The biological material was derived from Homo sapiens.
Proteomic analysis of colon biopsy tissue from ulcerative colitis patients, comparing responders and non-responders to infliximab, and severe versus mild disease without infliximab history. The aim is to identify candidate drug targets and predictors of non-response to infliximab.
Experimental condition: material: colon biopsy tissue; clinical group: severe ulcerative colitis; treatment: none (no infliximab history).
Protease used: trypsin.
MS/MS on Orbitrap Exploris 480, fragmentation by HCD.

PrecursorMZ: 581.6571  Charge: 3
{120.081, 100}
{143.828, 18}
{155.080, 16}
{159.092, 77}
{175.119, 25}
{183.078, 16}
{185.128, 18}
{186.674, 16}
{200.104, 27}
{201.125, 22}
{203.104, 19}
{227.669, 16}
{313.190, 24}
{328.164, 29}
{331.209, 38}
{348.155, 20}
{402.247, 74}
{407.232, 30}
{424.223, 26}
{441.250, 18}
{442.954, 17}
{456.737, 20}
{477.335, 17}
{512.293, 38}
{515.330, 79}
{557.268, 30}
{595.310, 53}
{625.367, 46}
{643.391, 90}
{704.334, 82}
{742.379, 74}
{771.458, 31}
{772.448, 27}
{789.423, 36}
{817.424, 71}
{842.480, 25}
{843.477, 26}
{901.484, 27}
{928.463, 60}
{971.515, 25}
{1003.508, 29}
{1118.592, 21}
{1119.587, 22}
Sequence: LAGAQAIFEAQQLAGVR
Match confidence: confident
PTMs: none
Elemental formula: C77H127N23O23
Calculated monoisotopic mass: 1741.9475 Da
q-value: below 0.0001
Measured neutral mass: 1741.949 Da
Stretches of unproven order: L1-A2, G3-A4, A6-I7, G15-V16
Peak annotations:
ion	m/z
imm F	120.081
y1	175.119
b2	185.128
AQ internal	200.104
b4	313.190
AQQ internal	328.164
y3	331.209
FEA internal	348.155
y4	402.247
b5-NH3	424.223
b5	441.250
y5	515.330
b7	625.367
y6	643.391
y7	771.458
b8	772.448
y8	842.480
y8 iso1	843.477
b9	901.484
y9	971.515
y10	1118.592
y10 iso1	1119.587
Further peaks fit a co-eluting peptide: RPDTSFLWFTSPYK, charge 3, m/z 582.29; its peaks: y3 407.232, b5 557.268, y5 595.310, b6 704.334, y6 742.379, b7 817.424, y7 928.463, b8 1003.508